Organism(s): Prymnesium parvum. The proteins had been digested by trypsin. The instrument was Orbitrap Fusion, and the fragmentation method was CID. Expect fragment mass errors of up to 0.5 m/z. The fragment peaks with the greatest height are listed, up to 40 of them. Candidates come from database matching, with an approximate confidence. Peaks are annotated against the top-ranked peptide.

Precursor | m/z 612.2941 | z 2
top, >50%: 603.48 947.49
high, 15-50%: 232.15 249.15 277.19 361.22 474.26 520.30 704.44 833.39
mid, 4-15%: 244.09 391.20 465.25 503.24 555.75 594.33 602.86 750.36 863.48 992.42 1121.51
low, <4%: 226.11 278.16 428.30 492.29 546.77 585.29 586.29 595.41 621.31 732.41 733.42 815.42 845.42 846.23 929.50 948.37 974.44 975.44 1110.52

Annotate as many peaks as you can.
232.15 (y(2)), 361.22 (y(3)), 474.26 (y(4)), 704.44 (y(6)), 833.39 (y(7)), 947.49 (y(8)), 1110.52 (y(9)), 555.75 (y(9)(2+)), 277.19 (b(2)), 391.20 (b(3)), 520.30 (b(4)), 621.31 (b(5)), 750.36 (b(6)), 863.48 (b(7)), 992.42 (b(8)), 585.29 (y(5)-H2O), 586.29 (y(5)-NH3), 815.42 (y(7)-H2O), 929.50 (y(8)-H2O), 465.25 (y(8)-H2O(2+)), 546.77 (y(9)-H2O(2+)), 503.24 (b(4)-NH3), 732.41 (b(6)-H2O), 845.42 (b(7)-H2O), 974.44 (b(8)-H2O), 975.44 (b(8)-NH3), 249.15 (a(2)), 492.29 (a(4)), 602.86 (precursor-H2O(2+)), 948.37 (y(8) iso1)

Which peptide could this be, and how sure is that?
#1 LYNETELEGR - near certain